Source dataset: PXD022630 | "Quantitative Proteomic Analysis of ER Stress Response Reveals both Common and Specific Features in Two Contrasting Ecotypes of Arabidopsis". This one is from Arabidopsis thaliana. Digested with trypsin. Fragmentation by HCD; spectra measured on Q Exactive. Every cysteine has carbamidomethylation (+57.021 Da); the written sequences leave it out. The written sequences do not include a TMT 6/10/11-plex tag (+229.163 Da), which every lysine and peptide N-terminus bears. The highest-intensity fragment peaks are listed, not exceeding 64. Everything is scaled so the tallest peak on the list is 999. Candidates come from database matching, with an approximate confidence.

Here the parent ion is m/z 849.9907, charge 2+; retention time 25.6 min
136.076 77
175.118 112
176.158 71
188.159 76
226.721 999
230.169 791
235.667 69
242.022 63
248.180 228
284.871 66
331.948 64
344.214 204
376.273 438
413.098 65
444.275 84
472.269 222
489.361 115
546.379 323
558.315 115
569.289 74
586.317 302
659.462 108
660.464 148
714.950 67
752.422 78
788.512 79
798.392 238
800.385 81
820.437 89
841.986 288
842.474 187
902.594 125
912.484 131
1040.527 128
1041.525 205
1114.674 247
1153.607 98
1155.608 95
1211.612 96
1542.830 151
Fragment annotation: 230.169 is intact tag | 344.214 is b1 | 376.273 is y1 | 444.275 is a2 | 472.269 is b2 | 489.361 is y2 | 546.379 is y3 | 558.315 is a3 | 569.289 is b3-NH3 | 586.317 is b3 | 659.462 is y4 | 788.512 is y5 | 798.392 is b5 | 1040.527 is b7 | 1153.607 is b8
Assignment: NQNPDLEIGIK
Confidence: 99%
Modifications: only the fixed ones; Molecular formula: C69[13C]8H129N17[15N]2O23; Theoretical neutral mass: 1697.9718 Da; Precursor error: -2.9 ppm; Matched intensity: 46%; Bonds covered: 9 of 10; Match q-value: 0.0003; Precursor neutral mass: 1697.967 Da; Order not fixed by the main ion series: P4-D5